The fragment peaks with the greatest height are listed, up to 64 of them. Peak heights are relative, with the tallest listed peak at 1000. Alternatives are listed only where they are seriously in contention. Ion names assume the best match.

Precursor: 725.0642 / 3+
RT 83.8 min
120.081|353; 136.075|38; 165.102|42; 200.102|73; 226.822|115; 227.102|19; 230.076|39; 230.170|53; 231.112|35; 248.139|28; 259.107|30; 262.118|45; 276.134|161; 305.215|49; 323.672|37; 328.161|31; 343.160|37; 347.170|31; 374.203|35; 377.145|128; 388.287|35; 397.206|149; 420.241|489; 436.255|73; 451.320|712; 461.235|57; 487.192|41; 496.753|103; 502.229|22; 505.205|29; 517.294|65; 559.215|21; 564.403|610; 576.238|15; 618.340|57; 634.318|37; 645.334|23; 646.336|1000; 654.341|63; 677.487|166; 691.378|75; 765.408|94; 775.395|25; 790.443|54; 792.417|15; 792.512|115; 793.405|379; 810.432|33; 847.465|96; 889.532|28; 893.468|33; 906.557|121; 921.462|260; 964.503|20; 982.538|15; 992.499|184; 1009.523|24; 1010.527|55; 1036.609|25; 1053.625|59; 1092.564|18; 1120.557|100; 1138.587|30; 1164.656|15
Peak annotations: 451.320 is y(1) +K[TMTpro], 564.403 is y(2) +L, 677.487 is y(3) +L, 792.512 is y(4) +D, 906.557 is y(5) +N, 1053.625 is y(6) +F, 420.241 is b(1) +[TMTpro]-D, 517.294 is b(2) +P, 646.336 is b(3) +E, 793.405 is b(4) +F, 921.462 is b(5) +Q, 992.499 is b(6) +A, 1120.557 is b(7) +Q, 889.532 is y(5)-NH3, 1164.656 is y(7)-NH3, 775.395 is b(4)-H2O, 618.340 is a(3), 765.408 is a(4), 893.468 is a(5), 964.503 is a(6), 1092.564 is a(7), 200.102 is QA internal, 227.102 is PE internal, 230.076 is ND internal, 248.139 is FQ-CO internal, 262.118 is FN internal, 276.134 is FQ internal, 328.161 is QAQ internal, 343.160 is NDL internal, 347.170 is FQA internal, 377.145 is FND internal, 502.229 is PEFQ internal, 505.205 is QFND internal, 120.081 is F immonium, 305.215 is intact tag
Likeliest peptide: [TMTpro]-DPEFQAQFNDLLK[TMTpro] - secure, 99%
Elemental formula: C87[13C]14H155N19[15N]4O29
Share of listed intensity explained: 80%
Backbone bonds with an ion: 12 of 12
Observed mass: 2172.171 Da

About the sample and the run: Proteolysis: trypsin. The experiment used Orbitrap Fusion Lumos as its mass spectrometer.